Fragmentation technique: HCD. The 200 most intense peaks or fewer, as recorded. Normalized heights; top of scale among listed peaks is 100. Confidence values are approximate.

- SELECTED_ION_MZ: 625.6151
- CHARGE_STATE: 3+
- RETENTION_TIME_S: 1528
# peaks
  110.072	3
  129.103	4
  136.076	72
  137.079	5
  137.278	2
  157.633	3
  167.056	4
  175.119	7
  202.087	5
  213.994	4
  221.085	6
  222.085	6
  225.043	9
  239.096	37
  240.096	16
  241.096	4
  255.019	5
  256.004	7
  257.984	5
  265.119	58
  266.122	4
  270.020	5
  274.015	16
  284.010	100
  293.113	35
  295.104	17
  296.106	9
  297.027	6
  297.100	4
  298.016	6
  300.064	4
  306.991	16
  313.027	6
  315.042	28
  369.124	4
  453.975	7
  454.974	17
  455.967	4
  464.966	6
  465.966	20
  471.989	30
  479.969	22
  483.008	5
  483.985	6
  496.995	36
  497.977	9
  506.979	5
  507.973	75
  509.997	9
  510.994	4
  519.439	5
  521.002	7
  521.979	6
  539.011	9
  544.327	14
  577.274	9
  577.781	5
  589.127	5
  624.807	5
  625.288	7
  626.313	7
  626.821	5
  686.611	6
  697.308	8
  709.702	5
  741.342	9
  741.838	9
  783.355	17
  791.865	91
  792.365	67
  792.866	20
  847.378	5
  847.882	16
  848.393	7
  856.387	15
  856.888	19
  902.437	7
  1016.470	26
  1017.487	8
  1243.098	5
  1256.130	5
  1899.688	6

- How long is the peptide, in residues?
  Number of residues: 15.

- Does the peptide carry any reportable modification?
  Negative.

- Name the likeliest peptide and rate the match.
  YETAQEHNENDQQIR
ID confidence: 99%

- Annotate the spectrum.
  175.119 (y1+), 544.327 (y4+), 902.437 (y7+), 1016.470 (y8+), 577.274 (y9++), 741.342 (y12++), 791.865 (y13++), 856.387 (y14++), 293.113 (b2+), 697.308 (y11-NH3++), 783.355 (y13-NH3++), 847.378 (y14-H2O++), 847.882 (y14-NH3++), 265.119 (a2+), 110.072 (H immonium), 136.076 (Y immonium), 137.079 (Y immonium 13C), 266.122 (a2+ 13C), 741.838 (y12++ 13C), 792.365 (y13++ 13C), 792.866 (y13++ 13C2), 856.888 (y14++ 13C)

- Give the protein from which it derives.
  DnaJ homolog subfamily C member 3 (DNAJC3, Q13217), residues 363 to 377.

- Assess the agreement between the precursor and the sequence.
  We calculate m/z 625.6136, so the error is +2.3 ppm.

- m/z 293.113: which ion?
  m/z 293.113 = b2+; the first 2 residues (YE), charge 1+.